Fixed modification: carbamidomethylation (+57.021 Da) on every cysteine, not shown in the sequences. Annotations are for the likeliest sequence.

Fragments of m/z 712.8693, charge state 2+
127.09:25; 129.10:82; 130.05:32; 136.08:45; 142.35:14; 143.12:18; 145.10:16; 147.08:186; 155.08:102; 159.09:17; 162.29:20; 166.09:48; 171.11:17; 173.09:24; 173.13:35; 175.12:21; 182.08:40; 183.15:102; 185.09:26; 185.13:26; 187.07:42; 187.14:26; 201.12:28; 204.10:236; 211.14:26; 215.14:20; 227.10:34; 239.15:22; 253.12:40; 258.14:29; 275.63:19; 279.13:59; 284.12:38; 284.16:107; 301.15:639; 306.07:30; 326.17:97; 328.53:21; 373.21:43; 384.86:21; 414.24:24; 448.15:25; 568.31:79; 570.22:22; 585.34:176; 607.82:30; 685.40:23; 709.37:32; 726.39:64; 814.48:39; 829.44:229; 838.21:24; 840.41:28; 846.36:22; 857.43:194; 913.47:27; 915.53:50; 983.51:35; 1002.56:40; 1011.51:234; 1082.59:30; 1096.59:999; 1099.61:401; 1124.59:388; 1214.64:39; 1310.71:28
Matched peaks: y1+ +Q = 147.08, y2+ +G = 204.10, y3+ +P = 301.15, y4+ +L = 414.24, y6+ +PG = 568.31, b8+ = 726.39, b9+ +M = 857.43, b11+ +PG = 1011.51, b12+ +L = 1124.59, y1-NH3+ = 130.05, y2-NH3+ = 187.07, y3-NH3+ = 284.12, b2-NH3+ = 239.15, b8-NH3+ = 709.37, b9-NH3+ = 840.41, a9+ = 829.44, a11+ = 983.51, a12+ = 1096.59
Interpretation: VRTPSGGAMPGLPGQ
ID confidence: very likely, 90%
Monoisotopic mass: 1423.7242 Da
Explained intensity: 61%
From protein: T-complex protein 1 subunit eta (cct-7, Q9TZS5)
Position in protein: 521-535
Species: Caenorhabditis elegans
Precursor neutral mass: 1423.724 Da

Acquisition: Source species: Caenorhabditis elegans. Sample details: strain: syp-4::ha(ie29); gfp::cosa-1(meIs8); genotype: HA-tagged SYP-4, GFP-tagged COSA-1; material: meiotic nuclei from germline; time: young adult (48 hours after L1); medium: peptone-enriched nematode growth medium with E. coli OP50; treatment: bait: anti-HA antibody (SYP-4::HA); extract: anti-HA immunoprecipitation, in-gel digestion. The peptides result from digestion with chymotrypsin.